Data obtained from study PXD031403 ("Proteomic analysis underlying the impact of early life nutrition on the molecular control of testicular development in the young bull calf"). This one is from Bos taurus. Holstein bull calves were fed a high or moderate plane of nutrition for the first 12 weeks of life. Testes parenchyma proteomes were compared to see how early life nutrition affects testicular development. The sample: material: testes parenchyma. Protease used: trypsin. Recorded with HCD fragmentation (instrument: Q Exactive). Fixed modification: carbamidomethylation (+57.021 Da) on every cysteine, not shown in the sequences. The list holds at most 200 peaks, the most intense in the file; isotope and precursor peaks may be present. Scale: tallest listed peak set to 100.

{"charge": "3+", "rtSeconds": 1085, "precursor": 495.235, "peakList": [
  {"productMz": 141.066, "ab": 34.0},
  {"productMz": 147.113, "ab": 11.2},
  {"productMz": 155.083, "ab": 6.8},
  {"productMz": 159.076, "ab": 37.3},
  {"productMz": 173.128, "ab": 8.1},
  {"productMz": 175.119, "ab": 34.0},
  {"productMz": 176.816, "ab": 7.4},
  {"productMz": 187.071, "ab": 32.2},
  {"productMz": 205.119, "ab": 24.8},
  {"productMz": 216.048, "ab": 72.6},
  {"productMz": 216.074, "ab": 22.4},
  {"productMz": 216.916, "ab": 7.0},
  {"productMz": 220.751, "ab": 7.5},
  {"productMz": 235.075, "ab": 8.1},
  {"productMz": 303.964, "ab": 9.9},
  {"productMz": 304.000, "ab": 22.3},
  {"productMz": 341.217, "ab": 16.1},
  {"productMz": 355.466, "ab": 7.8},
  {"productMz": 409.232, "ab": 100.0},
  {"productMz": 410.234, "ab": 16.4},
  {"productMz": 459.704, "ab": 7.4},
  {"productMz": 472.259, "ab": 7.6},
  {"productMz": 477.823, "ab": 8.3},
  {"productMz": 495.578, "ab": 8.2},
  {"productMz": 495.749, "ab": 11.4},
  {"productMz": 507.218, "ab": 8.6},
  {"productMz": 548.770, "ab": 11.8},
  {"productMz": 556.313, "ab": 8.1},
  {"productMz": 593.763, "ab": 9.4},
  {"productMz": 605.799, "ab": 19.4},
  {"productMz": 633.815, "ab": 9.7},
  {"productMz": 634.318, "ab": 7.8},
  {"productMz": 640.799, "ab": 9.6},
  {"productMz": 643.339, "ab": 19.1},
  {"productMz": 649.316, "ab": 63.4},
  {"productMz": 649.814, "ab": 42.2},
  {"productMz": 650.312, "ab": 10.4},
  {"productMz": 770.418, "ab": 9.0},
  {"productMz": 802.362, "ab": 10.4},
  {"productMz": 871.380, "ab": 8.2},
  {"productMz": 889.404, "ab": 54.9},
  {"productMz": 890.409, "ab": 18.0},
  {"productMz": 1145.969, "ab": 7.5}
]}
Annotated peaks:
| m/z | ion |
|---|---|
| 175.12 | y1 +R |
| 409.23 | y3 +PH |
| 205.12 | y3++ |
| 605.80 | y10++ |
| 649.32 | y11++ +S |
| 187.07 | b2 +GE |
| 640.80 | y11-NH3++ |
| 159.08 | a2 |
| 410.23 | y3 iso1 |
| 649.81 | y11++ iso1 |
| 650.31 | y11++ iso2 |
Top hit: GESNSDRLTDPHR (fairly confident, 90%)
Modifications: none | Molecular formula: C58H94N22O24 | Calculated monoisotopic mass: 1482.6811 Da | Order not shown by the fragments: G1-E2, N4-D10, P11-H12